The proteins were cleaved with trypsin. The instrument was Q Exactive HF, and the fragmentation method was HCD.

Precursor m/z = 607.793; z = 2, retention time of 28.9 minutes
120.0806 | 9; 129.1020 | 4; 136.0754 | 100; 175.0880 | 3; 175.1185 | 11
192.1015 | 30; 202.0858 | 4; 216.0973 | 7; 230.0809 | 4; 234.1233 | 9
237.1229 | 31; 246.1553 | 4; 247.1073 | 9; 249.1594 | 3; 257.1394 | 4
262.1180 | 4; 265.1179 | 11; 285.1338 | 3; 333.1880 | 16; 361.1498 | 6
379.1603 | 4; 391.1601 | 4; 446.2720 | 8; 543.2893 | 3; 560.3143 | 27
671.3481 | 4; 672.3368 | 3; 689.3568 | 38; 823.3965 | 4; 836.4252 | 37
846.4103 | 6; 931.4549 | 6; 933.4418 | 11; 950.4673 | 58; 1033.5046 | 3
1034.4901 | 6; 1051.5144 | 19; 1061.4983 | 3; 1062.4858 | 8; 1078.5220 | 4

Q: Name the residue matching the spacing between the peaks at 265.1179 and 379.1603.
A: Gap: 114.0424 | Match: asparagine (N) | Residue mass: 114.0429

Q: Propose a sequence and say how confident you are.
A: YTNFENISAR
How sure: 99%

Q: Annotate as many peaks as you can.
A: 175.1185: y1; 246.1553: y2; 333.1880: y3; 446.2720: y4; 560.3143: y5; 689.3568: y6; 836.4252: y7; 950.4673: y8; 1051.5144: y9; 265.1179: b2; 379.1603: b3; 543.2893: y5-NH3; 671.3481: y6-H2O; 672.3368: y6-NH3; 933.4418: y8-NH3; 1033.5046: y9-H2O; 1034.4901: y9-NH3; 247.1073: b2-H2O; 361.1498: b3-H2O; 237.1229: a2; 216.0973: int TN; 234.1233: int NF-CO; 262.1180: int NF; 391.1601: int NFE; 120.0806: immonium F; 136.0754: immonium Y